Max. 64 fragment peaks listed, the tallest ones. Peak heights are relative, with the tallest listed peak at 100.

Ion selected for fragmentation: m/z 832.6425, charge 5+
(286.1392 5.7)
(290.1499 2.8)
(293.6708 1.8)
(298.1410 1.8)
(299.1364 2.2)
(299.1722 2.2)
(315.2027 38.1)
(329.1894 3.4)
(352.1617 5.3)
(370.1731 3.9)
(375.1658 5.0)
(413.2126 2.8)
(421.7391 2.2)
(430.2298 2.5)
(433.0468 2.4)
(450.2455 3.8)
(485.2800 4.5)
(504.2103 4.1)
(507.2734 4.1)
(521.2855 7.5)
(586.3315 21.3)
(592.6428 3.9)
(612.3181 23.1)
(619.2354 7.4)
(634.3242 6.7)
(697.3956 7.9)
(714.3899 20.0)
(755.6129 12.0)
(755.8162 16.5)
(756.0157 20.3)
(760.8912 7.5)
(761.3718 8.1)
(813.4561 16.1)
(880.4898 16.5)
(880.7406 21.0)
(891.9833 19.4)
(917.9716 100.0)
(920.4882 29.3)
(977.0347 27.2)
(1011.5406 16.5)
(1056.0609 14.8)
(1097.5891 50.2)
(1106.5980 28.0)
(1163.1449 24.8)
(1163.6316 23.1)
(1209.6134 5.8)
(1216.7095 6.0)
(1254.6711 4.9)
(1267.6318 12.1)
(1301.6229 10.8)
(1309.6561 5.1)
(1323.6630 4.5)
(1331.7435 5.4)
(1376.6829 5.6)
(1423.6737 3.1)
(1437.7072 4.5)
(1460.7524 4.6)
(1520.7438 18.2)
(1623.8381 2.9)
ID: AIRNIEMTQEDVRLIGLSATLPNYEDVATFLRVDPAK - 90%
Formula: C183H300N50O58S
Calculated mass: 4158.1783 Da
Mass error: -0.5 ppm
Matched intensity: 59%
Bond coverage: 14 of 36
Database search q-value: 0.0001
Order not shown by the fragments: A1-E6, M7-D11, V12-I15, S18-A19, P22-N23, V27-V33, P35-K37
Peak labels:
mz,ion
315.2027,y3
430.2298,y4
1216.7095,y11
1331.7435,y12
1460.7524,y13
1623.8381,y14
917.9716,y16^2
612.3181,y16^3
697.3956,b6
1301.6229,b11
891.9833,b15^2
920.4882,b16^2
977.0347,b17^2
1056.0609,b19^2
1106.5980,b20^2
1163.1449,b21^2
1011.5406,b18-H2O^2
1097.5891,b20-H2O^2
286.1392,internal DVA
375.1658,internal PNY
504.2103,internal PNYE
619.2354,internal PNYED

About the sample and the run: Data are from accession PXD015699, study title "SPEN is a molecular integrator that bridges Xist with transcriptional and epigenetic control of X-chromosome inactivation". Origin (species): Mus musculus. The study asks how the Xist-binding protein SPEN mediates gene silencing during X-chromosome loss of activity in mouse embryos and embryonic stem cells. Proteomics after GFP-trap pull-down from nuclear extracts was used to identify protein partners of SPEN's SPOC domain. The proteins were cleaved with trypsin. The peptide ions were fragmented by HCD; the mass spectrometer was Q Exactive HF-X.